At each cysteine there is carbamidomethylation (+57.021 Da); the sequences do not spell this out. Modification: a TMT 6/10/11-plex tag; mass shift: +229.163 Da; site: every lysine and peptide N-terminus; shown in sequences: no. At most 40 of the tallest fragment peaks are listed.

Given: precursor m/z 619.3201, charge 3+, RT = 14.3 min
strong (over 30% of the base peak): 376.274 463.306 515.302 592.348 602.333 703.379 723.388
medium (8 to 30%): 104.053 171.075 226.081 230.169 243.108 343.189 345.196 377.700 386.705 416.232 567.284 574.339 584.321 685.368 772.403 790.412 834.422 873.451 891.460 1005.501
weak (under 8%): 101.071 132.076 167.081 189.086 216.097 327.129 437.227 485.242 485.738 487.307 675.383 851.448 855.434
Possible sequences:
  DAVSTSTNQMESK (confidence 99%)
Modifications: only the fixed ones
Elemental formula: C70[13C]8H132N18[15N]2O29S
Calculated mass: 1854.9399 Da
Intensity explained: 87%
Bond coverage: 12 of 12
Taxon: Gallus gallus
Residues whose order the peaks leave open: none
Fragment annotation: 463.31 -> y2, 592.35 -> y3, 515.30 -> b3, 723.39 -> y4, 376.27 -> y1, 602.33 -> b4, 703.38 -> b5, 790.41 -> b6, 416.23 -> b2, 230.17 -> cleaved tag, 685.37 -> b5-18, 574.34 -> y3-18, 772.40 -> b6-18, 584.32 -> b4-18, 873.45 -> b7-18, 891.46 -> b7, 1005.50 -> b8, 834.42 -> y5-17, 104.05 -> immonium M, 243.11 -> int(NQ), 171.08 -> int(ST-18), 345.20 -> b1, 851.45 -> y5, 101.07 -> immonium Q, 487.31 -> a3, 189.09 -> int(ST), 675.38 -> a5, 216.10 -> int(TN)

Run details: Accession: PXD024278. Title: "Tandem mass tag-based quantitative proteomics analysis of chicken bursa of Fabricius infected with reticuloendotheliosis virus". The sample analysed here came from Gallus gallus. Conditions of this sample: strain: specific-pathogen-free chicken; material: bursa of Fabricius; fraction: 5. The protease here was trypsin. Instrument: Q Exactive Plus; fragmentation: HCD.